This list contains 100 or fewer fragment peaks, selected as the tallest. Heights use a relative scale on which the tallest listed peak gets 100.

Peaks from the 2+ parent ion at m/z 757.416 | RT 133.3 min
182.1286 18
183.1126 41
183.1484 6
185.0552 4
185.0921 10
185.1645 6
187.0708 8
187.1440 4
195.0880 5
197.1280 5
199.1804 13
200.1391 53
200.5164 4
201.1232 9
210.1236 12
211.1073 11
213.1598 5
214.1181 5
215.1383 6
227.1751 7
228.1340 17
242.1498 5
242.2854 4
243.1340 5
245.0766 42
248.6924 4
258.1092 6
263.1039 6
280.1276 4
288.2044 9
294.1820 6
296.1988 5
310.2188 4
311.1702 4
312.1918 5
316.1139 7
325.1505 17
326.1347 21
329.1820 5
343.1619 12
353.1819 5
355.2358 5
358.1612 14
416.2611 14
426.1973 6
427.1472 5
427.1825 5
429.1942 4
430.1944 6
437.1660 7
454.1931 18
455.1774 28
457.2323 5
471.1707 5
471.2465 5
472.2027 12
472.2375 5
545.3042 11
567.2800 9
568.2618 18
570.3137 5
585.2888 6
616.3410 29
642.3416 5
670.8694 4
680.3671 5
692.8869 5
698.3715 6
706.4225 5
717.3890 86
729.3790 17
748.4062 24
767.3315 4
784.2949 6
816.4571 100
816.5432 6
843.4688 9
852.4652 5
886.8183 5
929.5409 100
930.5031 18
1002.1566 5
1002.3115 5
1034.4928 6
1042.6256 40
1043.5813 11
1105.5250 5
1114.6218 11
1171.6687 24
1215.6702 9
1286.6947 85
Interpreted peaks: 288.2044 [y2 +LR] | 416.2611 [y3 +Q] | 545.3042 [y4 +E] | 616.3410 [y5 +A] | 717.3890 [y6 +T] | 816.4571 [y7 +V] | 929.5409 [y8 +L] | 1042.6256 [y9 +L] | 1171.6687 [y10 +E] | 1286.6947 [y11 +D] | 228.1340 [b2 +QV] | 343.1619 [b3 +D] | 472.2027 [b4 +E] | 585.2888 [b5 +L] | 698.3715 [b6 +L] | 210.1236 [b2-H2O] | 211.1073 [b2-NH3] | 325.1505 [b3-H2O] | 326.1347 [b3-NH3] | 454.1931 [b4-H2O] | 455.1774 [b4-NH3] | 567.2800 [b5-H2O] | 568.2618 [b5-NH3] | 680.3671 [b6-H2O] | 200.1391 [a2] | 748.4062 [prec-H2O++] | 183.1126 [int(VT-H2O)] | 185.1645 [int(LV-CO)] | 199.1804 [int(LL-CO)] | 201.1232 [int(VT)] | 213.1598 [int(LV)] | 215.1383 [int(EL-CO)] | 227.1751 [int(LL)] | 242.1498 [int(QL)] | 243.1340 [int(EL)] | 245.0766 [int(DE)] | 258.1092 [int(EQ)] | 358.1612 [int(DEL)] | 430.1944 [int(TAEQ)] | 457.2323 [int(VDEL)] | 471.2465 [int(DELL)]
Interpretation: QVDELLVTAEQLR - very strong
Theoretical neutral mass: 1512.8148 Da
Explained intensity: 75%
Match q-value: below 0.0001
Species: Chlorobaculum tepidum
Further peaks fit a co-eluting peptide: SPLTALSLQAENLR (2+, m/z 756.92): 185.0921 [b2] | 843.4688 [y7] | 930.5031 [y8] | 1043.5813 [y9] | 1114.6218 [y10] | 1215.6702 [y11]

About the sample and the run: Taxon: Chlorobaculum tepidum TLS. Enzyme used for proteolysis: trypsin. Fragmentation mode: HCD.